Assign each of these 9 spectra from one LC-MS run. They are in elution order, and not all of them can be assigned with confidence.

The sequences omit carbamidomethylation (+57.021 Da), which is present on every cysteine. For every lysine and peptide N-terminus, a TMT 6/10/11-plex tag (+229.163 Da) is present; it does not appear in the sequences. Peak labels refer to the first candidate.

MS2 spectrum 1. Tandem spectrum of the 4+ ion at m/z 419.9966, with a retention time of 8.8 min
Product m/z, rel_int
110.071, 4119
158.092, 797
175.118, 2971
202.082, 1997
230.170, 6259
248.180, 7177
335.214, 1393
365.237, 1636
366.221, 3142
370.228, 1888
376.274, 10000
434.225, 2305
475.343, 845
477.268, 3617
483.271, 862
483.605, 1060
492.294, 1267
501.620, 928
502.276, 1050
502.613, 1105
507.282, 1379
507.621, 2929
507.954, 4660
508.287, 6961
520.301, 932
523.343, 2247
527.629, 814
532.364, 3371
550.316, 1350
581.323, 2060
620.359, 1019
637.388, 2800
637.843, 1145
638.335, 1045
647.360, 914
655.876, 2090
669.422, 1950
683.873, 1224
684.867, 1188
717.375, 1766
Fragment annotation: no ion series assigned
Best hit: unidentified

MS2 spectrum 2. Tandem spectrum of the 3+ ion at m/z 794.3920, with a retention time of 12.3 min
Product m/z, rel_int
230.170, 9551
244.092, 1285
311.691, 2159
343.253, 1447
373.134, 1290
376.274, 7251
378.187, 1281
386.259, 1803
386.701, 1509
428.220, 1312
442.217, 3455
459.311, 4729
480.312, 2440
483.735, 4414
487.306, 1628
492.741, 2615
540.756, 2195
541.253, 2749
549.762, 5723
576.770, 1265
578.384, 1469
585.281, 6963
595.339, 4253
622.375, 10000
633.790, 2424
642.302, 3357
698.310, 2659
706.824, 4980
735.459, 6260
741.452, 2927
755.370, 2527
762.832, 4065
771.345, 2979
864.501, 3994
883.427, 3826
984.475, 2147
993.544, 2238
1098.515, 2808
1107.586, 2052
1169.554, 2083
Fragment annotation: no ion series assigned
Best hit: no reliable match

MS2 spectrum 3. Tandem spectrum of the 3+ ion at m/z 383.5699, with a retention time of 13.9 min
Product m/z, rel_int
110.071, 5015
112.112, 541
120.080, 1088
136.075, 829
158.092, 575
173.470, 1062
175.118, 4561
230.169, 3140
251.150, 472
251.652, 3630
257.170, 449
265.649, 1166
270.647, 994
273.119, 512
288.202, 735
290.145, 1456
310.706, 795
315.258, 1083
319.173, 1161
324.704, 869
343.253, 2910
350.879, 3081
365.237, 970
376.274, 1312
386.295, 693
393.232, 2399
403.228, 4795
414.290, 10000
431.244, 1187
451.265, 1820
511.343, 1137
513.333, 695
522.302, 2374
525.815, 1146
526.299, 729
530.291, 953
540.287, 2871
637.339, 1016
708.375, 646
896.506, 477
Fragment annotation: no ion series assigned
Best hit: unknown

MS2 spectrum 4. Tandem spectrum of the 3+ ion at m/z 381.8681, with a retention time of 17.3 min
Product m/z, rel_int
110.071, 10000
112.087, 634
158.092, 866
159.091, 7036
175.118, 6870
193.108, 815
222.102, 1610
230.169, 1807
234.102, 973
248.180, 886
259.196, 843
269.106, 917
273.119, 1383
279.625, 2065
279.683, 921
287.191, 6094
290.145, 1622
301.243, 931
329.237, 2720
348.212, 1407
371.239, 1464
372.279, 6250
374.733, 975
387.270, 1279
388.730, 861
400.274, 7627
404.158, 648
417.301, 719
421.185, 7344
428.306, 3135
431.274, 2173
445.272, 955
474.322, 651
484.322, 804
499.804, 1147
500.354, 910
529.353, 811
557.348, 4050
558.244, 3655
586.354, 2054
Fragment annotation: 110.071 immonium H, 112.087 immonium R-NH3, 158.092 y1-NH3, 159.091 immonium W, 175.118 y1, 230.169 tag ion, 259.196 a1, 269.106 int(HM), 273.119 y2-NH3, 279.625 y4^2, 287.191 b1, 290.145 y2, 372.279 a2, 400.274 b2, 404.158 y3-NH3, 421.185 y3, 558.244 y4, 586.354 b3
Best hit: GLWHMDR (0.95)
PTMs: only the fixed ones
Monoisotopic mass: 1142.5858 Da
Intensity explained: 69%
Stretches of unproven order: none

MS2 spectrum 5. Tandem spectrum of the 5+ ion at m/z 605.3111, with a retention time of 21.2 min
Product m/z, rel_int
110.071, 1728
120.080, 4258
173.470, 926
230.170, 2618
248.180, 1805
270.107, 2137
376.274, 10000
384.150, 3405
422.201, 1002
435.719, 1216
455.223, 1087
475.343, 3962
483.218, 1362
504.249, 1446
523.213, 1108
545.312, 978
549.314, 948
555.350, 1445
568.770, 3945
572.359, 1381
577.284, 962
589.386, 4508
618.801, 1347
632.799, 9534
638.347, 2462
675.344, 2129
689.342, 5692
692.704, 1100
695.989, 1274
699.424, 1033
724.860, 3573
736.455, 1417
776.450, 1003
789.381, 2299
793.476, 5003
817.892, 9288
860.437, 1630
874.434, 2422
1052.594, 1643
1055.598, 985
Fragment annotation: no ion series assigned
Best hit: unidentified

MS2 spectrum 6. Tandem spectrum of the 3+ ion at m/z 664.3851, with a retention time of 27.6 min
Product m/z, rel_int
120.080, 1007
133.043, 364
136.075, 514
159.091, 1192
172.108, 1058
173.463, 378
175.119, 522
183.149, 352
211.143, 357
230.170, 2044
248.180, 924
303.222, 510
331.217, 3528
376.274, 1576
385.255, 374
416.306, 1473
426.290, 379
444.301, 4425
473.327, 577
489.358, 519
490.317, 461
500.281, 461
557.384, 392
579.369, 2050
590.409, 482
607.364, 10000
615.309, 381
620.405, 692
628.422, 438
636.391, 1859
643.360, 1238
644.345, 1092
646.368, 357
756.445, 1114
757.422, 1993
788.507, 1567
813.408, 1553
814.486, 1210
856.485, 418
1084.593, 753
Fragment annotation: 120.080 immonium F, 230.170 tag ion, 376.274 y1, 489.358 y2, 590.409 y3, 644.345 b4, 757.422 b5, 788.507 y5, 1084.593 b8-H2O
Best hit: STPELPTFTPTTLK (0.90)
PTMs: only the fixed ones
Monoisotopic mass: 1990.1392 Da
Intensity explained: 22%
Stretches of unproven order: S1-E4, P6-T9, P10-T11

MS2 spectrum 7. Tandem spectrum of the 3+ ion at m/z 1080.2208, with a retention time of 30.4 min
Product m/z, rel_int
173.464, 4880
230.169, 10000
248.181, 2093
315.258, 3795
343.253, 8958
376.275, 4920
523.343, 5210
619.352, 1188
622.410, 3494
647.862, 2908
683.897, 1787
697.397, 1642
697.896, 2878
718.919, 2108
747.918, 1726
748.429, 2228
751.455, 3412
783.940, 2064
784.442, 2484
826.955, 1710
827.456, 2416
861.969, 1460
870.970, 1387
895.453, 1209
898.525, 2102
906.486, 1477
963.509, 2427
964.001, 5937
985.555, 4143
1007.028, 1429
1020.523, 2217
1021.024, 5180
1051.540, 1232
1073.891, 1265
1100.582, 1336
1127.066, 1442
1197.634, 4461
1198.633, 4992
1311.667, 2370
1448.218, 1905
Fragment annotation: no ion series assigned
Best hit: unassigned

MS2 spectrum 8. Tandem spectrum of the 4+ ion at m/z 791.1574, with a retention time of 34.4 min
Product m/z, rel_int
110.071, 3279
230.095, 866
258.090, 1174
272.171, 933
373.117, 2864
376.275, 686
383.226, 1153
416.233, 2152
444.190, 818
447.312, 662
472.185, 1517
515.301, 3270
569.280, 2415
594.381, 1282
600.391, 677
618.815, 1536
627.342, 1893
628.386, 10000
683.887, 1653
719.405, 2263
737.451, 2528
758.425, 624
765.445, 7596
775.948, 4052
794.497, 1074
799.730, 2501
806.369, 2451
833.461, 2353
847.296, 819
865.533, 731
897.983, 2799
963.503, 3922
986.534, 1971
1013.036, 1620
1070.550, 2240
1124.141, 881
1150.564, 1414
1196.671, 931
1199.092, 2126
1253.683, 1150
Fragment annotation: no ion series assigned
Best hit: unknown

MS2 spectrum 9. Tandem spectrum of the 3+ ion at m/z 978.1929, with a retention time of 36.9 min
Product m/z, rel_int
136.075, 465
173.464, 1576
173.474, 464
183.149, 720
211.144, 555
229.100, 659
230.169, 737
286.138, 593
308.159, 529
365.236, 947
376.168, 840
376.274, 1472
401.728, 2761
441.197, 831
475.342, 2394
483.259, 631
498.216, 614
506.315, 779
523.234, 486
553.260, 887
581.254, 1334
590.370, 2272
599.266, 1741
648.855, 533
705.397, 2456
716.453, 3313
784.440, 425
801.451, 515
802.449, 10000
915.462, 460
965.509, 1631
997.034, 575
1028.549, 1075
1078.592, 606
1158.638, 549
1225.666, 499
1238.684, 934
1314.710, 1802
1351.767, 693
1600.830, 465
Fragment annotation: no ion series assigned
Best hit: none found

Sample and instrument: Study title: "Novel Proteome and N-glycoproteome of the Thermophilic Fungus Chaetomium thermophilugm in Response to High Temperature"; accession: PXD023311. Derived from Thermochaetoides thermophila. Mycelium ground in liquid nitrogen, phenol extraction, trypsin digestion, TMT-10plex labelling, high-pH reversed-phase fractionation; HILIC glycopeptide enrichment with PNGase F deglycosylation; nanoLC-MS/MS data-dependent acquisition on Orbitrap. The sample: strain: CGMCC 3.17990; material: mycelium; medium: CCM medium; time: 3 days growth; temperature: 30, 50 and 55 °C mixed in one TMT set; fraction: 14. Enzymatic digestion was performed using trypsin. Acquisition details: instrument Q Exactive Plus, fragmentation HCD.